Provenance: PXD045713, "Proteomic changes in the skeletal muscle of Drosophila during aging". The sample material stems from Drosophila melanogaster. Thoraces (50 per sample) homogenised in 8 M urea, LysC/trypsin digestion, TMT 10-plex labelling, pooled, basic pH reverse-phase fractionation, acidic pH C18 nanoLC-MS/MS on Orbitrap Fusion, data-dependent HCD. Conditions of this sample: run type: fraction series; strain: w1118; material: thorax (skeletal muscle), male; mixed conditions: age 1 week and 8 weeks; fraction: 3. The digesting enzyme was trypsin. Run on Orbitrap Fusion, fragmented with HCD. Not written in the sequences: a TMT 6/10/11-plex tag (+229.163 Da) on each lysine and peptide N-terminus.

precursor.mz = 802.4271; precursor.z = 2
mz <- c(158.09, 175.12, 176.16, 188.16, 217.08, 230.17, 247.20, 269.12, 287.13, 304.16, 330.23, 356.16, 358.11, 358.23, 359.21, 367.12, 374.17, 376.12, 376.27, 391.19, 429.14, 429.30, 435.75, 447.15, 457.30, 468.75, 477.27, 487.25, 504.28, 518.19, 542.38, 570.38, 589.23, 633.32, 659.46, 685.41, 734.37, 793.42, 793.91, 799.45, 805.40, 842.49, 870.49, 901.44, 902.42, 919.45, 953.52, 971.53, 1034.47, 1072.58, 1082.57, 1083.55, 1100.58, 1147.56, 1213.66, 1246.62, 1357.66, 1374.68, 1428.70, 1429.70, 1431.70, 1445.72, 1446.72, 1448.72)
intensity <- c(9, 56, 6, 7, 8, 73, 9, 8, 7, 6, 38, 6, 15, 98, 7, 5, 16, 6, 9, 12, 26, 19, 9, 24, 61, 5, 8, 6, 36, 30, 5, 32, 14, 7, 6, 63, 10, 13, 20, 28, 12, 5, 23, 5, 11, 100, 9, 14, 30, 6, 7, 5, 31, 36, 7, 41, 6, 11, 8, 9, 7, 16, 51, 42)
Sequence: QVIDNATEISER [0.99]
Calculated mass: 1602.8416 Da | Intensity explained: 73% | Cleavages seen: 11 of 11 | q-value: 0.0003 | Source protein: Vinculin (Vinc, O46037) | Taxon: Drosophila melanogaster | Observed mass: 1602.840 Da | Residues whose order the peaks leave open: none
Interpreted peaks:
- 158.09: y1-17
- 175.12: y1
- 217.08: int(SE)
- 230.17: whole tag
- 287.13: y2-17
- 304.16: y2
- 330.23: a1
- 358.23: b1
- 374.17: y3-17
- 391.19: y3
- 429.30: a2
- 457.30: b2
- 487.25: y4-17
- 504.28: y4
- 542.38: a3
- 570.38: b3
- 633.32: y5
- 685.41: b4
- 734.37: y6
- 793.42: prec-18^2
- 793.91: prec-17^2
- 799.45: b5
- 805.40: y7
- 842.49: a6
- 870.49: b6
- 901.44: y8-18
- 902.42: y8-17
- 919.45: y8
- 953.52: b7-18
- 971.53: b7
- 1034.47: y9
- 1072.58: a8
- 1082.57: b8-18
- 1083.55: b8-17
- 1100.58: b8
- 1147.56: y10
- 1213.66: b9
- 1246.62: y11